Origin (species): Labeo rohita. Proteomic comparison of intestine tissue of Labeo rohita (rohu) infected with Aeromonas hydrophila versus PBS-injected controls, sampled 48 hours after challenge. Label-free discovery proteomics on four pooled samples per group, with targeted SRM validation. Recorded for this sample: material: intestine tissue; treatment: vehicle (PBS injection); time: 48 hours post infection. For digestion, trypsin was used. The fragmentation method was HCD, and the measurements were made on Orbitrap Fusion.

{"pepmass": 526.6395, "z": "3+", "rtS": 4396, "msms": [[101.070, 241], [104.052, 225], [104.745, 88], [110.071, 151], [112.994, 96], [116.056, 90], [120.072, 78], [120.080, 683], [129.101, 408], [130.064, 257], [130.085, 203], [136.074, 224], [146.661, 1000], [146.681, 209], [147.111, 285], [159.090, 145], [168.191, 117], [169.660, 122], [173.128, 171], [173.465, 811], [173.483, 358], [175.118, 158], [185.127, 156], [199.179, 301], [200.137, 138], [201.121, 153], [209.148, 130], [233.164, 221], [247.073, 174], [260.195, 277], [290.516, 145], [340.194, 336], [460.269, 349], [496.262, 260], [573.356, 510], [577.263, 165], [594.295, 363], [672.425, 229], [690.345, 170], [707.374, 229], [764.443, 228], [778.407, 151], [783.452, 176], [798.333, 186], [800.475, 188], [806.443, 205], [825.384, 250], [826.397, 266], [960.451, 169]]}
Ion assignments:
| m/z | ion |
|---|---|
| 147.111 | y1 |
| 260.195 | y2 |
| 460.269 | y4 |
| 573.356 | y5 |
| 672.425 | y6 |
| 800.475 | y7 |
| 185.127 | b2 |
| 594.295 | b6 |
| 707.374 | b7 |
| 778.407 | b8 |
| 129.101 | y1-H2O |
| 130.085 | y1-NH3 |
| 783.452 | y7-NH3 |
| 577.263 | b6-NH3 |
| 690.345 | b7-NH3 |
| 101.070 | imm(Q) |
| 110.071 | imm(H) |
Proposed peptide: LASHANIAQVLAELK (confident, 99%)
Molecular formula: C70H120N20O21
Monoisotopic mass: 1576.8937 Da
Error: +1.9 ppm
Share of listed intensity explained: 35%
Organism: Labeo rohita
Precursor neutral mass: 1576.897 Da
Order taken from the database: L1-A2, S3-N6, A12-E13